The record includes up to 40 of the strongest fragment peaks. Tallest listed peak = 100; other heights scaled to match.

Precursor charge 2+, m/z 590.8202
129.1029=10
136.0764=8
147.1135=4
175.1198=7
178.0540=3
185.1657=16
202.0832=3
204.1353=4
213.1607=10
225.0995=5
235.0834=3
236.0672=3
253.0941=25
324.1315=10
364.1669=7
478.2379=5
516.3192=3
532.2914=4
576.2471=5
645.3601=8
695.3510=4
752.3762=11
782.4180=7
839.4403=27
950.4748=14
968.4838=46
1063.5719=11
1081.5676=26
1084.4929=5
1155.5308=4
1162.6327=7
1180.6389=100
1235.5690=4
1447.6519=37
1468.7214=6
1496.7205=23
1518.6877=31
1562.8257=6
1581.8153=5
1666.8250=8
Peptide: VLEGHEELVR (confidence 99%)
Error: +0.9 ppm; Explained intensity: 53%; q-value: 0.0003; Measured neutral mass: 1179.626 Da; Residues the ladder does not order: E7-V9
Assignments: 1180.6389 is p+; 968.4838 is y8+; 839.4403 is y7+; 1081.5676 is y9+; 185.1657 is a2+; 950.4748 is y8-H2O+; 324.1315 is EGH internal; 213.1607 is b2+; 645.3601 is y5+; 782.4180 is y6+; 175.1198 is y1+; 516.3192 is y4+

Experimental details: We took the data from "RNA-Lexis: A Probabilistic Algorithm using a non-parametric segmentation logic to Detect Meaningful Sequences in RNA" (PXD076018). Organism: Homo sapiens. Proteins were subjected to digestion with trypsin. Analysis was carried out on Orbitrap Exploris 480. These are deconvoluted peaks, so an ion of higher charge, the precursor included, can appear at its 1+ m/z.